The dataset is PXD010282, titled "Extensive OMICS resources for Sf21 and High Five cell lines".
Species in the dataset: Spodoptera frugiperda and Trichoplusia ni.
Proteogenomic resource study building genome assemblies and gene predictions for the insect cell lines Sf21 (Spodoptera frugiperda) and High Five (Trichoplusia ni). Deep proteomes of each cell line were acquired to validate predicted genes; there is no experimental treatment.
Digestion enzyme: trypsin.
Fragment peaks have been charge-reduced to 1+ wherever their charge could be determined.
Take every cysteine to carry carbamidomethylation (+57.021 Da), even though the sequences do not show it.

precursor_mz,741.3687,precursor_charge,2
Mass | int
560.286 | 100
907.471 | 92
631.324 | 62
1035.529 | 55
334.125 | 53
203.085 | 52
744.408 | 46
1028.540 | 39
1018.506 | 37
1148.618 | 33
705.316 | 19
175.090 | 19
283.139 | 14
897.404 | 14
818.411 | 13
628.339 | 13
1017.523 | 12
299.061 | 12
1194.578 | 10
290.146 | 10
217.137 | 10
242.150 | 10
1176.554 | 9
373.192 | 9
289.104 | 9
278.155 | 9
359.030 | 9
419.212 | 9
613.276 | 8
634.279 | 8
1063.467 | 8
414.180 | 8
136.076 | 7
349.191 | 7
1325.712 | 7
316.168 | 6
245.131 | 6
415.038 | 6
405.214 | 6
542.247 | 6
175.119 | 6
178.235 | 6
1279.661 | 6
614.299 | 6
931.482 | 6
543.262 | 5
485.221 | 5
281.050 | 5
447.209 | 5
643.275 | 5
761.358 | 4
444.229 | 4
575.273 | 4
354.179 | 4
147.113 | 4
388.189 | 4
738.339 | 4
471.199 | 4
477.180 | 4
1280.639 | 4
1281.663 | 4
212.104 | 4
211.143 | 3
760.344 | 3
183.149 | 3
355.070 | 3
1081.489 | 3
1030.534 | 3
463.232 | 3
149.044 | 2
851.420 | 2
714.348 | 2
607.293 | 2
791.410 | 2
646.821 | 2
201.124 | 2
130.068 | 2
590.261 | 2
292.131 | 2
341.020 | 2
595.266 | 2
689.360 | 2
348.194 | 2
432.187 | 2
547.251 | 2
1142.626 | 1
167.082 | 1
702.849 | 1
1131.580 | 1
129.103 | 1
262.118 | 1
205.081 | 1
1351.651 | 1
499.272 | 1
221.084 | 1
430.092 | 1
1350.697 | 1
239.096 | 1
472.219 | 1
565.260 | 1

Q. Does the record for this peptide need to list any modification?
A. Modifications to report: none.

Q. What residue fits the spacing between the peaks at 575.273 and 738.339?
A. The residue mass of tyrosine (Y) is 163.063, which matches the gap of 163.066.

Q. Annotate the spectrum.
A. 560.286 y5; 907.471 y8; 631.324 y6; 1035.529 y9; 334.125 b3; 203.085 b2; 744.408 y7; 1018.506 y9-NH3; 1148.618 y10; 175.090 a2; 283.139 int(APN); 217.137 int(ML-CO); 242.150 int(LQ); 373.192 int(MLQ); 278.155 y2; 419.212 a4; 414.180 int(PNAM); 136.076 immonium Y; 349.191 y3; 316.168 y6++; 245.131 int(ML); 405.214 int(LQY); 1279.661 y11; 614.299 y6-NH3; 543.262 y5-NH3; 447.209 b4; 444.229 int(AMLQ); 575.273 b5; 354.179 int(APNA); 147.113 y1; 738.339 b6; 212.104 int(PN); 463.232 y4; 851.420 b7; 292.131 int(QY); 348.194 int(YLA); 1131.580 y10-NH3; 129.103 y1-H2O; 1350.697 y12

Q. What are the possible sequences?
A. MAMLQYLAPNAMK 99%

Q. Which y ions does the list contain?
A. y1, y2, y3, y4, y5, y6, y7, y8, y9, y10, y11 and y12.